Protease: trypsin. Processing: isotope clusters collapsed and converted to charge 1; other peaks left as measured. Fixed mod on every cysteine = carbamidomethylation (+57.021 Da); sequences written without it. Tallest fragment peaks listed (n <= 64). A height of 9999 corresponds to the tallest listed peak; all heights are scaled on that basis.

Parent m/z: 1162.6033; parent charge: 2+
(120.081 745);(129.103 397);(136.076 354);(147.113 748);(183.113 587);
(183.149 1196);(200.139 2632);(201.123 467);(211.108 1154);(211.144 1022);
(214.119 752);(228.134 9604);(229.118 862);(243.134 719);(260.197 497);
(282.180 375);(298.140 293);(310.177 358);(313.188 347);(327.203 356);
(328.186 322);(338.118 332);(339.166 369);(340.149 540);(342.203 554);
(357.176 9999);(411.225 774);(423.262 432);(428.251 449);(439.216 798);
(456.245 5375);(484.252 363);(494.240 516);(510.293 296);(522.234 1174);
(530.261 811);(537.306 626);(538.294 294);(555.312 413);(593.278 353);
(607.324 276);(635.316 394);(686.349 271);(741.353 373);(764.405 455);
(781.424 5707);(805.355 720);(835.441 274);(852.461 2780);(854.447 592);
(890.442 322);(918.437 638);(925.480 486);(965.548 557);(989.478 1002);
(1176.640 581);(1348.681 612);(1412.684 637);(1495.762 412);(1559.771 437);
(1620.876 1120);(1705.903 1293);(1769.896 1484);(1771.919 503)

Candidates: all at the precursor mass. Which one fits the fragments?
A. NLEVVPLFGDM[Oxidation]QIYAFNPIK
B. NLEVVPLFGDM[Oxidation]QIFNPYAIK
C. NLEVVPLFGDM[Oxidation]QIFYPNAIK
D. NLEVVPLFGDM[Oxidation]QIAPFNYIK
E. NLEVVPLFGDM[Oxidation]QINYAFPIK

It is D, NLEVVPLFGDM[Oxidation]QIAPFNYIK. The counts of b and y ions that match are 11 for A, 11 for B, 11 for C, 14 for D and 11 for E.

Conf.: 0.99
Matched peaks: 147.113 y1+, 260.197 y2+, 423.262 y3+, 537.306 y4+, 781.424 y6+, 852.461 y7+, 965.548 y8+, 1412.684 y12+, 1559.771 y13+, 1769.896 y15+, 228.134 b2+, 357.176 b3+, 456.245 b4+, 555.312 b5+, 129.103 y1-H2O+, 764.405 y6-NH3+, 835.441 y7-NH3+, 1176.640 y10-CH4SO+, 1348.681 y12-CH4SO+, 1495.762 y13-CH4SO+, 1705.903 y15-CH4SO+, 211.108 b2-NH3+, 339.166 b3-H2O+, 340.149 b3-NH3+, 439.216 b4-NH3+, 200.139 a2+, 428.251 a4+, 183.149 int PL-CO, 201.123 int EV-CO, 211.144 int PL, 229.118 int EV, 243.134 int LE, 282.180 int IAP, 310.177 int EVV-H2O, 313.188 int QIA, 328.186 int EVV, 342.203 int LEV, 522.234 int PFNY, 530.261 int PLFGD, 635.316 int PFNYI, 120.081 F immonium, 136.076 Y immonium